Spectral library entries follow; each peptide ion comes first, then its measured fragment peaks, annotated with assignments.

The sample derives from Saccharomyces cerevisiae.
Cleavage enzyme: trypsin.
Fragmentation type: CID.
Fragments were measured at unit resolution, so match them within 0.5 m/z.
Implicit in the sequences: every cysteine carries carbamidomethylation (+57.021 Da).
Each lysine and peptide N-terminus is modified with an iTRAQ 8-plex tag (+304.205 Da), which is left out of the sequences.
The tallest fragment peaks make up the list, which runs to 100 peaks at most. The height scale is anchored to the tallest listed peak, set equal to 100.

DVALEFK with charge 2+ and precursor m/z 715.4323
230.32 / 5.3
305.21 / 8.6
322.13 / 5.9
333.16 / 4.0
390.02 / 13.3
391.08 / 4.8
418.20 / 27.4
419.17 / 18.4
420.15 / 81.2 <b1>
421.23 / 5.7 <b1 iso1>
433.03 / 6.4
451.21 / 34.1 <y1>
452.07 / 10.2 <y1 iso1>
465.32 / 4.6
468.11 / 3.8
508.24 / 21.6
519.23 / 29.1 <b2>
539.13 / 4.3
546.26 / 8.5
549.13 / 4.9
562.32 / 6.7 <a3>
563.29 / 4.4
590.28 / 42.2 <b3>
596.99 / 4.0
598.23 / 79.2 <y2>
599.10 / 6.0 <y2 iso1>
613.94 / 4.7
621.37 / 6.5
627.06 / 4.9
628.31 / 24.2
637.79 / 7.9
647.76 / 4.4
649.39 / 17.1
650.99 / 11.1
654.44 / 6.1
656.04 / 7.4
662.65 / 5.8
672.17 / 3.9
682.20 / 8.7
682.81 / 7.1
683.48 / 6.5
685.17 / 5.6
686.14 / 4.9
687.04 / 6.5
693.64 / 9.2
703.32 / 27.1 <b4>
705.48 / 4.6
706.18 / 22.3 <parent-H2O++>
709.05 / 6.5
727.32 / 20.5 <y3>
740.15 / 5.8
758.75 / 5.6
781.40 / 5.6
808.29 / 11.3
809.48 / 5.2
832.44 / 53.2 <b5>
834.33 / 5.4
840.59 / 37.8 <y4>
849.40 / 6.4
861.26 / 4.6
883.42 / 5.1
911.36 / 37.5 <y5>
912.14 / 15.2
921.41 / 8.6
928.39 / 5.0
941.52 / 4.3
951.34 / 7.9
978.38 / 6.6
979.55 / 26.0 <b6>
993.89 / 9.9
994.74 / 9.5
997.35 / 7.4
998.66 / 4.7
1010.53 / 66.9 <y6>
1011.76 / 100.0
1125.12 / 15.8
1125.76 / 7.7
1126.56 / 7.5
1196.56 / 5.7
1197.55 / 13.7
1198.67 / 8.4
1199.65 / 8.6
1200.54 / 15.6
1251.52 / 8.2
1252.59 / 5.7
1254.39 / 4.5
1255.50 / 7.1
1267.70 / 8.5
1268.68 / 68.3
1269.68 / 94.2
1270.72 / 45.3
1271.69 / 53.1
1272.67 / 60.2
1273.72 / 77.0
1274.74 / 68.9
1275.69 / 51.3
1277.04 / 4.9
1298.01 / 8.0
1299.63 / 6.5
1318.76 / 5.4
P(correct): 0.99

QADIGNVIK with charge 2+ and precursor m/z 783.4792
305.25 / 4.5
388.25 / 3.3
405.02 / 5.9
433.18 / 22.0 <b1>
450.22 / 7.5
451.36 / 76.8 <y1>
453.27 / 2.9
476.32 / 7.3 <a2>
486.72 / 2.8
502.69 / 6.4
504.08 / 11.4 <b2>
523.39 / 3.0
538.74 / 4.4
541.45 / 3.9
546.03 / 3.0
550.88 / 3.1
558.16 / 3.0
564.24 / 44.1 <y2>
565.30 / 3.2 <y2 iso1>
567.45 / 2.8
596.76 / 9.3
606.45 / 3.4
614.06 / 3.0
618.19 / 5.7
619.24 / 72.4 <b3>
620.55 / 5.7
621.95 / 3.2
654.26 / 3.2
655.98 / 3.4
663.24 / 10.8 <y3>
663.91 / 3.4
668.54 / 5.5
681.85 / 5.8
703.24 / 3.9
704.15 / 10.6
715.40 / 3.3 <b4-NH3>
717.60 / 3.5
718.28 / 3.0
722.87 / 5.2
731.27 / 3.8
732.25 / 31.0 <b4>
733.13 / 3.5 <b4 iso1>
734.30 / 3.5
737.69 / 3.6
739.13 / 9.6
740.60 / 5.6
742.26 / 2.9
751.49 / 5.1
755.51 / 13.2
756.74 / 3.8
760.67 / 11.9
762.10 / 100.0
763.36 / 3.0
774.90 / 19.6
776.86 / 3.8
834.50 / 38.2 <y5>
835.50 / 4.2 <y5 iso1>
844.32 / 4.0
858.11 / 3.3
884.09 / 2.9
903.52 / 33.1 <b6>
904.65 / 5.9 <b6 iso1>
947.50 / 67.7 <y6>
948.60 / 4.1 <y6 iso1>
952.06 / 5.2
1001.38 / 4.5
1002.37 / 44.1 <b7>
1003.04 / 6.9
1029.42 / 4.0
1061.64 / 4.9
1062.40 / 24.7 <y7>
1063.07 / 4.9
1064.38 / 4.7
1066.61 / 2.9
1087.68 / 4.1
1093.51 / 4.2
1095.25 / 4.7
1097.32 / 3.2
1114.58 / 6.7
1115.55 / 58.2 <b8>
1116.19 / 7.4
1133.77 / 44.7 <y8>
1134.63 / 4.6 <y8 iso1>
1261.51 / 10.9
1262.49 / 3.3
1333.72 / 5.8
1335.60 / 5.9
1336.60 / 10.4
1391.72 / 4.1
1393.13 / 4.9
1395.01 / 2.9
1404.85 / 34.0
1405.68 / 33.3
1406.49 / 16.1
1407.63 / 15.5
1408.57 / 21.5
1409.66 / 29.5
1410.76 / 51.3
1411.81 / 36.3
1437.90 / 2.9
P(correct): 0.99

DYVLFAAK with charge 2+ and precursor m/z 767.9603
305.03 / 2.9
419.23 / 4.6
420.16 / 63.3 <b1>
421.07 / 3.3 <b1 iso1>
436.13 / 2.3
450.32 / 2.5
451.18 / 31.1 <y1>
452.24 / 2.1 <y1 iso1>
464.61 / 2.1
522.26 / 34.4 <y2>
523.70 / 2.1
538.21 / 5.2
549.34 / 3.8
550.27 / 5.6
565.71 / 2.1
583.33 / 10.9 <b2>
592.42 / 5.0
593.35 / 22.4 <y3>
638.33 / 2.1
645.28 / 7.7
646.37 / 2.2
654.23 / 8.0 <a3>
659.32 / 2.2
664.49 / 3.6
669.49 / 7.4
671.29 / 3.0
680.79 / 2.8
682.23 / 39.4 <b3>
690.91 / 8.3
708.80 / 2.2
711.63 / 2.3
722.94 / 2.3
732.25 / 4.3
732.95 / 2.4
734.44 / 2.2
735.37 / 5.3
737.70 / 2.7
739.33 / 3.2
740.31 / 23.7 <y4>
742.32 / 2.3
745.27 / 3.6
746.24 / 4.6
751.39 / 4.7
758.58 / 7.4
795.33 / 27.8 <b4>
800.26 / 6.9
814.07 / 3.3
815.69 / 3.7
816.53 / 3.3
830.38 / 2.3
835.59 / 4.3
852.52 / 2.3
853.32 / 29.8 <y5>
854.21 / 2.1 <y5 iso1>
855.99 / 2.7
866.46 / 3.4
871.36 / 4.9
877.96 / 2.0
889.33 / 3.8
890.66 / 3.4
914.68 / 5.3
918.27 / 2.2
923.82 / 2.0
941.50 / 2.0
942.44 / 27.8 <b5>
943.07 / 2.8
943.92 / 2.3
945.21 / 2.8
952.42 / 10.1 <y6>
965.25 / 2.1
980.55 / 2.0
984.43 / 3.6
985.46 / 8.6 <a6>
986.32 / 2.7
997.32 / 4.9
1012.34 / 2.1
1013.52 / 28.3 <b6>
1071.72 / 2.8
1072.46 / 3.3
1073.32 / 4.6
1084.52 / 19.7 <b7>
1085.42 / 4.4 <b7 iso1>
1115.66 / 100.0 <y7>
1117.22 / 7.2
1230.58 / 6.2
1302.73 / 7.9
1303.80 / 2.1
1304.69 / 3.1
1305.58 / 11.6
1306.75 / 3.9
1359.88 / 3.0
1372.66 / 3.6
1373.80 / 30.4
1374.73 / 30.3
1375.73 / 16.0
1376.78 / 14.4
1377.76 / 23.5
1378.69 / 26.2
1379.73 / 35.5
1380.77 / 29.5
P(correct): 0.99

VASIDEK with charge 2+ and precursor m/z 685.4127
230.22 / 5.8
230.86 / 2.7
233.03 / 4.5
304.12 / 2.5
305.15 / 13.7
376.15 / 22.3 <a1>
388.05 / 3.1
392.19 / 5.1
401.89 / 3.1
404.14 / 66.6 <b1>
405.40 / 2.9
451.17 / 86.9 <y1>
452.07 / 9.3 <y1 iso1>
475.14 / 30.0 <b2>
519.13 / 2.9
546.39 / 2.5
550.09 / 9.3
561.41 / 2.9
562.34 / 21.8 <b3>
564.05 / 16.7
565.24 / 2.9
569.78 / 3.5
570.84 / 5.7
577.01 / 3.4
579.21 / 5.5
580.18 / 63.2 <y2>
581.06 / 6.3 <y2 iso1>
618.87 / 7.5
621.22 / 29.7
622.23 / 9.3
639.76 / 2.7
647.47 / 3.0
656.27 / 3.2
657.28 / 6.3 <b4-H2O>
662.05 / 4.6
662.82 / 2.8
663.56 / 2.5
668.48 / 4.9
675.16 / 2.6
676.12 / 47.6 <parent-H2O++>
677.17 / 5.8
678.46 / 2.6
692.07 / 3.3
695.25 / 25.9 <y3>
748.47 / 27.6
749.55 / 11.1
777.34 / 3.1
789.44 / 3.9
790.40 / 93.1 <b5>
791.43 / 7.0
805.39 / 20.2
807.00 / 3.5
808.29 / 13.1 <y4>
819.42 / 9.4
820.11 / 3.3
833.71 / 2.4
851.41 / 2.5
863.59 / 4.5
866.62 / 3.6
875.12 / 2.5
876.98 / 3.5
889.76 / 2.9
895.54 / 41.7 <y5>
904.97 / 6.0
918.42 / 36.3
919.40 / 45.8 <b6>
920.35 / 8.1 <b6 iso1>
937.65 / 8.4
965.39 / 10.1
966.53 / 89.4 <y6>
968.37 / 2.5
977.49 / 11.4
978.66 / 3.7
1008.60 / 2.6
1064.51 / 2.5
1065.56 / 15.8
1137.60 / 13.3
1138.64 / 4.6
1139.69 / 7.4
1140.60 / 16.7
1141.52 / 3.3
1191.67 / 6.6
1193.49 / 4.5
1194.48 / 4.9
1195.58 / 6.2
1196.64 / 9.6
1197.58 / 2.6
1207.63 / 11.8
1208.59 / 71.2
1209.63 / 91.6
1210.68 / 44.2
1211.59 / 41.8
1212.71 / 81.5
1213.70 / 100.0
1214.61 / 60.2
1215.67 / 15.6
1237.60 / 3.1
1238.53 / 3.5
1239.61 / 3.5
1240.74 / 7.0
P(correct): 0.98

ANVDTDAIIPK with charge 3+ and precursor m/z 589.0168
274.64 / 6.0 <y2++>
331.14 / 2.8 <y3++>
404.14 / 1.5
409.12 / 3.6
409.87 / 4.7
442.23 / 1.2
447.59 / 1.3
451.23 / 7.5 <y1>
452.25 / 1.0 <y1 iso1>
465.10 / 11.2
474.06 / 12.6
496.21 / 7.7 <b7++>
497.03 / 1.1
507.80 / 1.1
547.25 / 4.1
548.32 / 60.2 <y2>
549.48 / 5.1 <y2 iso1>
550.73 / 1.7
551.97 / 2.4
552.87 / 44.8 <b8++>
556.59 / 2.2
561.92 / 1.3
562.82 / 2.3
572.80 / 1.3
576.86 / 1.4
579.73 / 3.4
600.58 / 2.1
608.46 / 4.9
609.34 / 100.0 <b9++>
614.35 / 2.3
615.09 / 2.5
628.26 / 1.2
629.14 / 1.7
634.50 / 10.8
657.64 / 4.3
661.38 / 7.1 <y3>
774.33 / 1.8
802.18 / 1.1
803.02 / 1.3
804.74 / 1.1
805.41 / 1.2 <b5>
817.28 / 4.5
818.64 / 9.2
829.22 / 1.1
946.29 / 2.0
947.45 / 2.0
991.58 / 1.9
1104.41 / 2.1 <b8>
1217.64 / 2.7 <b9>
P(correct): 0.99